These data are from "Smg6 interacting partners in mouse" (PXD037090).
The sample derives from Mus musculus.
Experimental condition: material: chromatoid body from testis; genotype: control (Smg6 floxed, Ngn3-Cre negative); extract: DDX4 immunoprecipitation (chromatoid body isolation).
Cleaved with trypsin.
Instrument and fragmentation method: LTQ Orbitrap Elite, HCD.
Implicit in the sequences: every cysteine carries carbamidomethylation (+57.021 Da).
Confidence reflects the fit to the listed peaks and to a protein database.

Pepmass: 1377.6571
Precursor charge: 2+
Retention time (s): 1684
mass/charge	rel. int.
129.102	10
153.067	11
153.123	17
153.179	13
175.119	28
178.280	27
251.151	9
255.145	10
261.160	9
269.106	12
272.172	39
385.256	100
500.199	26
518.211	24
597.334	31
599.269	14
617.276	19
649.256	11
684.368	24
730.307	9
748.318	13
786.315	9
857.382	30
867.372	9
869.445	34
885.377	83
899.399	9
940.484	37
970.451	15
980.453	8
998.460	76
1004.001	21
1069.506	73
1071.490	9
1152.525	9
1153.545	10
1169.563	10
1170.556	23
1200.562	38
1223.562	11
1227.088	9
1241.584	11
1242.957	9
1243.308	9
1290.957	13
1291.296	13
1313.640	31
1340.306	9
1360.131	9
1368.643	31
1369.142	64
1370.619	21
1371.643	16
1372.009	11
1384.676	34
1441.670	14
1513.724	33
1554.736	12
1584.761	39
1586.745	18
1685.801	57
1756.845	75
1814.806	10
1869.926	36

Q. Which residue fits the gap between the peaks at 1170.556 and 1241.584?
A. The difference is 71.028, which corresponds to alanine (A), residue mass 71.037.

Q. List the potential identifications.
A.
#1 VSDDTVMHLATAEALMEAGQSPDLPR, confident, 99%

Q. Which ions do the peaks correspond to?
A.
mz,ion
175.119,y1
251.151,int HL
255.145,y2-NH3
269.106,int MH
272.172,y2
385.256,y3
500.199,b5-H2O
518.211,b5
597.334,y5
599.269,b6-H2O
617.276,b6
684.368,y6
730.307,b7-H2O
748.318,b7
857.382,a8
867.372,b8-H2O
869.445,y8
885.377,b8
940.484,y9
980.453,b9-H2O
998.460,b9
1004.001,y19(2+)
1069.506,b10
1152.525,b11-H2O
1169.563,y22(2+)
1170.556,b11
1200.562,y11
1223.562,b12-H2O
1227.088,y23(2+)
1241.584,b12
1313.640,y12
1368.643,parent-H2O(2+)
1369.142,parent-NH3(2+)
1370.619,b13
1384.676,y13
1441.670,b14
1513.724,y14
1554.736,b15
1584.761,y15
1685.801,b16
1756.845,y17
1814.806,b17
1869.926,y18